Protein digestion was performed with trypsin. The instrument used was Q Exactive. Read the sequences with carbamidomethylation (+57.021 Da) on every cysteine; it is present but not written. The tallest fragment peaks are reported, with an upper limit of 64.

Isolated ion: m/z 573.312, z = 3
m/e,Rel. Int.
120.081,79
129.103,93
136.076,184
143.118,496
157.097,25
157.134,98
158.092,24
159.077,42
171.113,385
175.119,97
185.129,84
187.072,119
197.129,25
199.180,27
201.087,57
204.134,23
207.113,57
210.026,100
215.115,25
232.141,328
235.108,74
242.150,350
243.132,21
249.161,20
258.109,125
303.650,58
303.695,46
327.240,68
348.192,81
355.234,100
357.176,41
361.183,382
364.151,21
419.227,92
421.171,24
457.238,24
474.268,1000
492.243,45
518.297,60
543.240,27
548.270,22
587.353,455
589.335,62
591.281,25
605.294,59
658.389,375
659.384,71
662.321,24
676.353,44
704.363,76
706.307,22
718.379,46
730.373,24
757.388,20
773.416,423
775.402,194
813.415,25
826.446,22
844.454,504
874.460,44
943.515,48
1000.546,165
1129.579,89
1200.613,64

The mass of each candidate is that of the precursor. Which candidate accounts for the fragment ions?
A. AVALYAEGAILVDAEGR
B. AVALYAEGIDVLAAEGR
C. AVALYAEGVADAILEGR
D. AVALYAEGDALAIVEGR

Answer: C

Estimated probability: 99%
Fragment matches:
int GV-CO: 129.103
Y immonium: 136.076
a2: 143.118
int GV: 157.097
int AL-CO: 157.134
y1-NH3: 158.092
int EG-CO: 159.077
b2: 171.113
y1: 175.119
int AL: 185.129
int EG: 187.072
int AE: 201.087
int YA-CO: 207.113
y2-NH3: 215.115
y2: 232.141
int YA: 235.108
b3: 242.150
int LE: 243.132
int AEG: 258.109
a4: 327.240
int ALY: 348.192
b4: 355.234
int AEGV: 357.176
y3: 361.183
int YAE: 364.151
int ALYA: 419.227
int YAEG: 421.171
y4-NH3: 457.238
y4: 474.268
b5: 518.297
y5: 587.353
b6: 589.335
y6: 658.389
b7: 718.379
y14-NH3++: 730.373
b8-H2O: 757.388
y7: 773.416
b8: 775.402
y8-H2O: 826.446
y8: 844.454
b9: 874.460
y9: 943.515
y10: 1000.546
y11: 1129.579
y12: 1200.613